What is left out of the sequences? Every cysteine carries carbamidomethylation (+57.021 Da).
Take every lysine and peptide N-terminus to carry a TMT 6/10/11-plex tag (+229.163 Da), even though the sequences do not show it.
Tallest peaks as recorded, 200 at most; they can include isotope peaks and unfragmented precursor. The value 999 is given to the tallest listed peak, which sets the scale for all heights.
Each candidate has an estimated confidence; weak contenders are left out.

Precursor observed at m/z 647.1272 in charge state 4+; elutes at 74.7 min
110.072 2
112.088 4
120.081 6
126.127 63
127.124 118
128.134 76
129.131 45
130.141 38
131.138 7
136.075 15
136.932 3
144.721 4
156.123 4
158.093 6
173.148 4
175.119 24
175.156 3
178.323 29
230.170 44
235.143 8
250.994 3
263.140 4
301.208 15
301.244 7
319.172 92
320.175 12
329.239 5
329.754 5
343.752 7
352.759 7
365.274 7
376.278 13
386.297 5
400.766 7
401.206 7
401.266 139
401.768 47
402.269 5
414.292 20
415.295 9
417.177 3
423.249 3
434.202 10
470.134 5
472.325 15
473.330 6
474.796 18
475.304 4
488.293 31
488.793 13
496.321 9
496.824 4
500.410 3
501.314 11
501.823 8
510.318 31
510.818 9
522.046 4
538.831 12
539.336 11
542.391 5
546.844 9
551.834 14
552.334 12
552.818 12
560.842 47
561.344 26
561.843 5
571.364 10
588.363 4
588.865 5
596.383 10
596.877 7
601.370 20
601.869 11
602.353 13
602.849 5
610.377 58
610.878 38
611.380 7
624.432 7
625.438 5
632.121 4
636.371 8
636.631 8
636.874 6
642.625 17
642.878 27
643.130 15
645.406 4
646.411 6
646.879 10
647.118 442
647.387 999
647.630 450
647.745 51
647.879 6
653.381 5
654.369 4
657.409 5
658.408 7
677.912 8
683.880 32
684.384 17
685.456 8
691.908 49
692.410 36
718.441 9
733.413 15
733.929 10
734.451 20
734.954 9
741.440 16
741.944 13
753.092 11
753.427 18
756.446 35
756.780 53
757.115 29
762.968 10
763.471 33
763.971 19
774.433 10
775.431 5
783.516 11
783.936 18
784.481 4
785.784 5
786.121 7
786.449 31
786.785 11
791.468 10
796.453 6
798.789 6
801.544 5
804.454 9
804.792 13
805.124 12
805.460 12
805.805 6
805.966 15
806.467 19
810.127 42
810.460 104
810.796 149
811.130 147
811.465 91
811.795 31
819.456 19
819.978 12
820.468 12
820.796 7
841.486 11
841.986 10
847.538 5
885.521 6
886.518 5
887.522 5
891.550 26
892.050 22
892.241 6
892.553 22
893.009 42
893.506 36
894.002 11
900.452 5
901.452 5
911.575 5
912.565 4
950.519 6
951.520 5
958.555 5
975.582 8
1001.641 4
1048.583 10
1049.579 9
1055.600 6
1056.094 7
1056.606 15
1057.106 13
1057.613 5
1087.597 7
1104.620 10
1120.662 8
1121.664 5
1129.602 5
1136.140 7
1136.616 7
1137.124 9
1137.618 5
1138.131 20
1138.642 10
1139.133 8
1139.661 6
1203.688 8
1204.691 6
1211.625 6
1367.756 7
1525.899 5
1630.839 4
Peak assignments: 175.119 = y1; 319.172 = y3; 434.202 = y4; 791.468 = y5; 975.582 = y7; 488.293 = y7²⁺; 1104.620 = y8; 552.818 = y8²⁺; 1203.688 = y9; 602.353 = y9²⁺; 683.880 = y10²⁺; 733.413 = y11²⁺; 783.936 = y12²⁺; 819.456 = y13²⁺; 753.092 = y16³⁺; 329.239 = b1; 343.752 = b2²⁺; 401.266 = b3²⁺; 474.796 = b4²⁺; 510.318 = b5²⁺; 560.842 = b6²⁺; 610.377 = b7²⁺; 691.908 = b8²⁺; 741.440 = b9²⁺; 805.966 = b10²⁺; 841.486 = b11²⁺; 756.446 = b14³⁺; 804.454 = b16³⁺; 158.093 = y1-NH3; 417.177 = y4-NH3; 774.433 = y5-NH3; 887.522 = y6-NH3; 958.555 = y7-NH3; 1087.597 = y8-NH3; 810.460 = y13-H2O²⁺; 783.516 = b3-H2O; 501.314 = b5-H2O²⁺; 551.834 = b6-H2O²⁺; 601.370 = b7-H2O²⁺; 301.244 = a1; 642.625 = precursor-H2O⁴⁺; 642.878 = precursor-NH3⁴⁺; 235.143 = int VY-CO; 263.140 = int VY; 657.409 = int AIKD; 112.088 = imm(R-NH3); 120.081 = imm(F); 136.075 = imm(Y); 230.170 = whole tag; 126.127 = reporter ion; 127.124 = reporter ion; 128.134 = reporter ion; 129.131 = reporter ion; 130.141 = reporter ion; 131.138 = reporter ion; 320.175 = y3 13C; 401.768 = b3²⁺ 13C; 402.269 = b3²⁺ 13C2; 488.793 = y7²⁺ 13C; 510.818 = b5²⁺ 13C; 552.334 = b6-H2O²⁺ 13C; 561.344 = b6²⁺ 13C; 561.843 = b6²⁺ 13C2; 601.869 = b7-H2O²⁺ 13C; 602.849 = y9²⁺ 13C; 610.878 = b7²⁺ 13C; 611.380 = b7²⁺ 13C2; 643.130 = precursor-NH3⁴⁺ 13C; 684.384 = y10²⁺ 13C; 692.410 = b8²⁺ 13C; 741.944 = b9²⁺ 13C; 753.427 = y16³⁺ 13C; 756.780 = b14³⁺ 13C; 757.115 = b14³⁺ 13C2; 775.431 = y5-NH3 13C; 804.792 = b16³⁺ 13C; 805.124 = b16³⁺ 13C2; 805.460 = b16³⁺ 13C3; 806.467 = b10²⁺ 13C; 841.986 = b11²⁺ 13C; 1204.691 = y9 13C
Best hit: VKDFATVYVEAIKDSGR
Certainty: high, 99%
Chemical formula: C109[13C]12H196N25[15N]3O33
Monoisotopic mass: 2584.4833 Da
Precursor error: -1.4 ppm
Share of listed intensity explained: 36%
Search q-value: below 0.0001
Species: Bos taurus
Precursor neutral mass: 2584.480 Da
Residues the ladder does not order: S15-G16

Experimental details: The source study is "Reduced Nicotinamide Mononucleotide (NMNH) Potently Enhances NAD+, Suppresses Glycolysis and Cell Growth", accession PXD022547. Material from Homo sapiens was analysed. The study tests whether reduced nicotinamide mononucleotide (NMNH) raises NAD+ and NADH more strongly than NMN and how it affects glycolysis, the TCA cycle and cell growth. Proteomics of human cultured cells treated with NMNH or control used TMT sixplex labelling, so each run holds a mix of conditions, apparently split into HPLC fractions. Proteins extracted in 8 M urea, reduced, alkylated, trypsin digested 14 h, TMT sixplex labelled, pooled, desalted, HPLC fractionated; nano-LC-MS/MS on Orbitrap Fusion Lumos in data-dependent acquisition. Conditions of this sample: material: cultured cells. Enzymatic digestion was performed using trypsin. Instrument: Orbitrap Fusion Lumos; fragmentation: HCD.